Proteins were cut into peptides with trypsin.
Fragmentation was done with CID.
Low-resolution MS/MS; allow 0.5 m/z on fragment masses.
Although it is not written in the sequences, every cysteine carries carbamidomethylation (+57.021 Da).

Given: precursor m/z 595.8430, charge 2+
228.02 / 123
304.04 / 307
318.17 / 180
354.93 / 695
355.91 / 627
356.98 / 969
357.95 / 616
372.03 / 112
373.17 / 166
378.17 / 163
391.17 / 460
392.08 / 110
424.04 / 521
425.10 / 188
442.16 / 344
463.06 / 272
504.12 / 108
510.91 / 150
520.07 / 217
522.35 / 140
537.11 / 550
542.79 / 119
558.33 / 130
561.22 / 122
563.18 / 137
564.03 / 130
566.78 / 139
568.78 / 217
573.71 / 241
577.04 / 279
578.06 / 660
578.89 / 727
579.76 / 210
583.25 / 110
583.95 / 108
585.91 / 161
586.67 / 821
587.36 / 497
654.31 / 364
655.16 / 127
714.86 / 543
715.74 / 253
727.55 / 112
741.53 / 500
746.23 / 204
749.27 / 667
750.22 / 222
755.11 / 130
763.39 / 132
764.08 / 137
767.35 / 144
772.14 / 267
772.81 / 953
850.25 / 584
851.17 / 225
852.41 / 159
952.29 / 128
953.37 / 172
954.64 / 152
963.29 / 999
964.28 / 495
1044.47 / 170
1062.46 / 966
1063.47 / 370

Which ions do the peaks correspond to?
424.04: y3+ +YNK | 537.11: y4+ +L | 749.27: y6+ +PD | 850.25: y7+ +T | 963.29: y8+ +L | 1062.46: y9+ +V | 228.02: b2+ +KV | 442.16: b4+ +LT | 654.31: b6+ +PD | 767.35: b7+ +L | 1044.47: b9+ +YN | 586.67: parent-H2O++ | 655.16: b6+ iso1 | 750.22: y6+ iso1 | 851.17: y7+ iso1 | 964.28: y8+ iso1 | 1063.47: y9+ iso1

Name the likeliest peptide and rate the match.
KVLTPDLYNK - secure

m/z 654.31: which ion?
You are looking at b6+ at m/z 654.31, which corresponds to the first 6 residues (KVLTPD), charge 1+.

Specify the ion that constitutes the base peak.
m/z 963.29 is y8+: the last 8 residues (LTPDLYNK), charge 1+.

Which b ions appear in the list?
b2, b4, b6, b7 and b9.